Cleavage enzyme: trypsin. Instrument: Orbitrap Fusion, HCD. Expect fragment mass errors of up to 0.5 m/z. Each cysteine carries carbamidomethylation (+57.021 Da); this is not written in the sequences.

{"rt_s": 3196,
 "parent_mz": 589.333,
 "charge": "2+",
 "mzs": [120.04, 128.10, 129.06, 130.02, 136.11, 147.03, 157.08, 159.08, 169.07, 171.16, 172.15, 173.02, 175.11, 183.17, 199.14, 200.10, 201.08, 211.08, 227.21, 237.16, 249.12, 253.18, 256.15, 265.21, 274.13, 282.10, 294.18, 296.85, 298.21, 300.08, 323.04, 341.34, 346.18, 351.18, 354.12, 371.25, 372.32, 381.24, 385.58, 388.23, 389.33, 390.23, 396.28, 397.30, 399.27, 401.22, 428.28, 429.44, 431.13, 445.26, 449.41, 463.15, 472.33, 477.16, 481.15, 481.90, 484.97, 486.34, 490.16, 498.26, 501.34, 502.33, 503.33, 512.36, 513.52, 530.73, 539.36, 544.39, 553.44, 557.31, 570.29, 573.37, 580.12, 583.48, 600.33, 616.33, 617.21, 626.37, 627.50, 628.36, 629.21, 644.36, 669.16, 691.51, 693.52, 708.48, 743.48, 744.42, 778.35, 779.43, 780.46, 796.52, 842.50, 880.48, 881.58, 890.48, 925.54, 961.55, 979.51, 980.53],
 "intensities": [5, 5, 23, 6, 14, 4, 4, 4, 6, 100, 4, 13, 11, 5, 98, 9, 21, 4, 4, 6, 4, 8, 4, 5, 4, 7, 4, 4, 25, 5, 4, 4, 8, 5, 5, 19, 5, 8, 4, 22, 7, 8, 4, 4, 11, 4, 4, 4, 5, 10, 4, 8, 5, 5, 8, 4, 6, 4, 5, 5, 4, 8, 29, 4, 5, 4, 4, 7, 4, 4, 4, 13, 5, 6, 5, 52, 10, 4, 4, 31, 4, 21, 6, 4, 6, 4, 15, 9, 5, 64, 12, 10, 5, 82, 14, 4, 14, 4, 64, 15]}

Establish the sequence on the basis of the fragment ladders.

From precursor m/z 589.333 and charge 2+, the neutral mass comes to 1176.651 Da.

y series read C-terminus first; origin at water plus a proton (19.018):
y1 175.11: +156.09 = R
y2 274.13: +99.02 = V
y3 388.23: +114.10 = N
y4 503.33: +115.10 = D
y5 616.33: +113.00 = L/I
y6 779.43: +163.10 = Y
y7 880.48: +101.05 = T
y8 979.51: +99.03 = V
What is left from the last y ion to MH+: 198.15 = possibly P + T, or V + V (order not shown)

b-ion ladder, read starting at the N-terminus, from a single proton (1.007):
b2 199.14: +198.13 = possibly P + T, or V + V (order not shown)
b3 298.21: +99.07 = V
b4 399.27: +101.06 = T

Result: <gap 198.13>VTYLDNVR, incomplete where a mass is shown. Mass does not tell L from I, so L stands for either.

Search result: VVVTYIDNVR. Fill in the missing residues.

VV weighs 198.137, for the gap of 198.13.
Total: 1176.650 Da calculated, 1176.651 Da from the precursor.

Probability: 99%
Assignments: y1 at 175.11 | y2 at 274.13 | y3 at 388.23 | y4 at 503.33 | y5 at 616.33 | y6 at 779.43 | y6²⁺ at 390.23 | y7 at 880.48 | y8 at 979.51 | b2 at 199.14 | b3 at 298.21 | b4 at 399.27 | y1-H2O at 157.08 | y2-H2O at 256.15 | y8-H2O at 961.55 | b4-H2O at 381.24 | b5-H2O at 544.39 | a2 at 171.16 | a4 at 371.25 | imm Y at 136.11 | y3 13C at 389.33 | y5 13C at 617.21 | y6 13C at 780.46 | y7 13C at 881.58 | y8 13C at 980.53